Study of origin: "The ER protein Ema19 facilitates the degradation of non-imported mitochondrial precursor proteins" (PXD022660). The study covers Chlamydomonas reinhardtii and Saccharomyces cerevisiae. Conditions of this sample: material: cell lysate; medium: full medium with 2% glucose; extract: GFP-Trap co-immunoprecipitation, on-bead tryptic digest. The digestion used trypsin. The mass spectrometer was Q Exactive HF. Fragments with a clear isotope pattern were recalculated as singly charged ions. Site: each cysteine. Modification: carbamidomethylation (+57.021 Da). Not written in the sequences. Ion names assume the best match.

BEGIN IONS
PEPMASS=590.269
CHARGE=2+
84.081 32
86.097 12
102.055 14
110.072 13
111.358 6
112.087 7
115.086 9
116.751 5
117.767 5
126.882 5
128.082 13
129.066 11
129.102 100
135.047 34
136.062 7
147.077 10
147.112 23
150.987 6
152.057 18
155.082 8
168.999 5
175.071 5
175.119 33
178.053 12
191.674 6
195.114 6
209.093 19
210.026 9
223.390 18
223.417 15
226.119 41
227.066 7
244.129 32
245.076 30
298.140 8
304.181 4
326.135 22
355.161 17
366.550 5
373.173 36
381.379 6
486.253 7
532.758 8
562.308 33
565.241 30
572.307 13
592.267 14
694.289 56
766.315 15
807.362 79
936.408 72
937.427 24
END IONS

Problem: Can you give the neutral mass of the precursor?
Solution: It is 1178.523 Da, since (m/z − 1.00728) × 2 gives that value.

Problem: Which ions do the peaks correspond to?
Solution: 807.362 [y6] | 936.408 [y7] | 694.289 [y5] | 226.119 [b2-H2O] | 373.173 [b3] | 175.119 [y1] | 244.129 [b2] | 84.081 [K-NH3 immonium] | 565.241 [y4] | 355.161 [b3-H2O] | 102.055 [E immonium] | 86.097 [L/I immonium] | 532.758 [y8^2+] | 112.087 [R-NH3 immonium] | 486.253 [b4]

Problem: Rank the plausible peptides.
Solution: DKELETCER
ID confidence: very strong

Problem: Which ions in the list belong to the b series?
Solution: b2, b3 and b4.

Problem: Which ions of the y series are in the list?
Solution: y1, y4, y5, y6, y7 and y8.